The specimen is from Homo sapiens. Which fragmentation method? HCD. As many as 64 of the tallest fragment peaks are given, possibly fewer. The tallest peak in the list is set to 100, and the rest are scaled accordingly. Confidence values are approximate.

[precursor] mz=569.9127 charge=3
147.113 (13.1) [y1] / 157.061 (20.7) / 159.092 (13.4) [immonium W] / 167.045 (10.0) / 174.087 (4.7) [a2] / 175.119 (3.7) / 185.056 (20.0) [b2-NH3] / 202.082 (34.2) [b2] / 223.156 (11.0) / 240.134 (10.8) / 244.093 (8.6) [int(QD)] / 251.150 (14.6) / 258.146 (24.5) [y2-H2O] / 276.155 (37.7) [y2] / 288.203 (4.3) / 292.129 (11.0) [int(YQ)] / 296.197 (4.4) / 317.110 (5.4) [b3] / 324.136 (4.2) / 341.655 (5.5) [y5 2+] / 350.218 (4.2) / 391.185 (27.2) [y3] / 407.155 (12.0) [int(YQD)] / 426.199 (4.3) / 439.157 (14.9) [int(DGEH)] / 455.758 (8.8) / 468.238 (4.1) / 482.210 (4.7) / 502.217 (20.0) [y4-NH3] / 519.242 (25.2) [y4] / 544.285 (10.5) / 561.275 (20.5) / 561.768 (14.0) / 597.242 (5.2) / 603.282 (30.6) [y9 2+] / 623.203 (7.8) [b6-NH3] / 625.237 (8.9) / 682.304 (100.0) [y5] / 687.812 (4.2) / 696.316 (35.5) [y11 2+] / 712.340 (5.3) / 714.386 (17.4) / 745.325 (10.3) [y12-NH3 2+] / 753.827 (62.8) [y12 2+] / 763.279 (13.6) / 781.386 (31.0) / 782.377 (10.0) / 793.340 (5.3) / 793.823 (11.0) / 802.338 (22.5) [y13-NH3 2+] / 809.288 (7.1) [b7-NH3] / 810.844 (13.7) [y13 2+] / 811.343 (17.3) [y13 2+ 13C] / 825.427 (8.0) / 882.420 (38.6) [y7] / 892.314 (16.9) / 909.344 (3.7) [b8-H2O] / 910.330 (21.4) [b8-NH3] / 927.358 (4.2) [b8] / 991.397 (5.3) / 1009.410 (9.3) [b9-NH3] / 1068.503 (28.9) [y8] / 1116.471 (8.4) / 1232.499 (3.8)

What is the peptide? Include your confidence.
1. SNDGEHWTVYQDEK 99%

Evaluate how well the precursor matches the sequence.
The theoretical m/z is 569.9130, which gives an error of -0.6 ppm.

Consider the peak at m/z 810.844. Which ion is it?
m/z 810.844 is identified as y13 2+, representing the last 13 residues (NDGEHWTVYQDEK), charge 2+.